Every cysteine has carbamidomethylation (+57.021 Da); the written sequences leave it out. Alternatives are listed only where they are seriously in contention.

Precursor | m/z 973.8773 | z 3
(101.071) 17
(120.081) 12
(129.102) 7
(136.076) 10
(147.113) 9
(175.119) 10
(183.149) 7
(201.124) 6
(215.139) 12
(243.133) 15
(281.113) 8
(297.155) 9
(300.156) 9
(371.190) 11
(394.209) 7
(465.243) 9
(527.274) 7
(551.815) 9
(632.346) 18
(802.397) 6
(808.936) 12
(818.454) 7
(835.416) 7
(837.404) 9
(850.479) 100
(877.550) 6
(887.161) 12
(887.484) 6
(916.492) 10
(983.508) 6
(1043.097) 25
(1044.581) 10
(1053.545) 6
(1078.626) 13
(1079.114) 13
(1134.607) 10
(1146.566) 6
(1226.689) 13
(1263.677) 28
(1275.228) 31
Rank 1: LEQPPAQAPLVTGLGALPLHAQSLVGADR (90%)
Modified residues: none
Monoisotopic mass: 2918.5978 Da
Precursor error: +4.2 ppm
Matched intensity: 66%
Bonds covered: 9 of 28
Organism: Homo sapiens
Residues whose order the peaks leave open: L1-E2, P5-Q7, P9-L17, P18-L19, A21-D28
Interpreted peaks:
* 850.479 = y26^3
* 1275.228 = y26^2
* 1263.677 = y12
* 1043.097 = y21^2
* 632.346 = y12^2
* 101.071 = imm(Q)
* 243.133 = b2
* 1078.626 = y22^2
* 1226.689 = y25^2
* 215.139 = a2
* 371.190 = b3
* 175.119 = y1
* 916.492 = y9
* 297.155 = int. PAQ
* 465.243 = int. PPAQA
* 835.416 = b8
* 394.209 = int. QPPA
* 527.274 = y10^2
* 1053.545 = y10

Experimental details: The sample comes from Homo sapiens. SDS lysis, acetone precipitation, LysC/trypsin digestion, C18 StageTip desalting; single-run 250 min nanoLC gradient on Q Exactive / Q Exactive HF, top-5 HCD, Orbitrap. Ion dissociation was performed by HCD.